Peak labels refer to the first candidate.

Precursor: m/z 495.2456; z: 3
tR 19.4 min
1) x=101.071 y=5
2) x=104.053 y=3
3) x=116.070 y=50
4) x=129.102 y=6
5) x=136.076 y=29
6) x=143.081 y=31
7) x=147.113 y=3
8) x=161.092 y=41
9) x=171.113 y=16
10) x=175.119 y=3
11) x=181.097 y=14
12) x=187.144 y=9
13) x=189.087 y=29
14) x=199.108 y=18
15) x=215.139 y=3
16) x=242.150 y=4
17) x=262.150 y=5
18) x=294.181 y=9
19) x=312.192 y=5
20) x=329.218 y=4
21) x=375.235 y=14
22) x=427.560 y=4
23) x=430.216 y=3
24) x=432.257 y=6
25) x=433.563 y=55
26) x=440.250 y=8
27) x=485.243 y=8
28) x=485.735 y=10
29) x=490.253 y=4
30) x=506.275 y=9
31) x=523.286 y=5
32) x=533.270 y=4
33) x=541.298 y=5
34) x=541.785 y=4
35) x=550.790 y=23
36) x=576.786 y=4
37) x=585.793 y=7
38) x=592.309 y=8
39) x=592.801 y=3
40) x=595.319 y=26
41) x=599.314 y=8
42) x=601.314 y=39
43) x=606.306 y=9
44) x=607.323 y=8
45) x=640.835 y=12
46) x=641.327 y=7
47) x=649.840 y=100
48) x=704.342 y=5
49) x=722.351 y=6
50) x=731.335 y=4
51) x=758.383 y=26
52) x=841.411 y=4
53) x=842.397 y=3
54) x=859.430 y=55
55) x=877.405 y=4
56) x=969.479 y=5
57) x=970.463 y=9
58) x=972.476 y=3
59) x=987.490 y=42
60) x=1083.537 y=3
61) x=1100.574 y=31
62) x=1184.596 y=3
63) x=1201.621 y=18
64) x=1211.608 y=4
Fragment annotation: 136.076: imm. Y, 375.235: y3, 506.275: y4, 607.323: y5, 599.314: b6, 722.351: y6, 704.342: y6-H2O, 262.150: y2, 877.405: b8, 104.053: imm. M, 175.119: y1
Peptide call: KINDGAYDTMISR
Match confidence: good, 90%
Next best: none
PTMs: none
Elemental formula: C62H102N18O22S
Intensity explained: 10%
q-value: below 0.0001
Residues whose order the peaks leave open: K1-A6

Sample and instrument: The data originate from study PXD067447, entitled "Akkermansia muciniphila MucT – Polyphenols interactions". Source organism: Akkermansia muciniphila ATCC BAA-835. The sample: strain: MucT (ATCC BAA-835); material: cells; medium: basal medium; treatment: vehicle control; time: 12 h. Proteins were proteolysed with trypsin. Instrument used: Orbitrap Exploris 480. Fragmentation used: HCD.